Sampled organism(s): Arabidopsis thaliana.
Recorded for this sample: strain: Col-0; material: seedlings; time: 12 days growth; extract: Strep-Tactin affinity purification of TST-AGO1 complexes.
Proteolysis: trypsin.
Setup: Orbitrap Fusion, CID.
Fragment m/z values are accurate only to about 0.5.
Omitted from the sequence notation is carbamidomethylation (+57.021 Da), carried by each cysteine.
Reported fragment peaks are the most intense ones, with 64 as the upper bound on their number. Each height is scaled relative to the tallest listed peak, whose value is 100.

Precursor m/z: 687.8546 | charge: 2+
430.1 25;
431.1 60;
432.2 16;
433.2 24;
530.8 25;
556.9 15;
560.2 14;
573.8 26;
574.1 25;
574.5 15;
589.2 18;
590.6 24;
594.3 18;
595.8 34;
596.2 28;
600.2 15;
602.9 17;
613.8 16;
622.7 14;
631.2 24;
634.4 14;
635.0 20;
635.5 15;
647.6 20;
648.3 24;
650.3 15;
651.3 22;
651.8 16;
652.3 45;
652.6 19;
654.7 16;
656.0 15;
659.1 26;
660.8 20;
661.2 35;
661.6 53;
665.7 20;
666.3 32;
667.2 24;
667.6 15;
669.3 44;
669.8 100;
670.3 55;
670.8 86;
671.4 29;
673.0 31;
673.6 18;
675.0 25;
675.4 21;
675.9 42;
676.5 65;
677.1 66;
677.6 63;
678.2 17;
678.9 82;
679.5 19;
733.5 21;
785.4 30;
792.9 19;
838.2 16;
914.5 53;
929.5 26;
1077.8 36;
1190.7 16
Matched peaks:
- 785.4: y6
- 914.5: y7 +E
- 1077.8: y8 +Y
- 1190.7: y9 +L
- 595.8: y9++
- 652.3: y10++ +L
- 590.6: b5
- 678.9: parent-H2O++
Best hit: ALLYESMEKYK (very high)
Mass error: +3.3 ppm
Bonds covered: 5 of 10
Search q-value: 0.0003
Residues the ladder does not order: S6-K11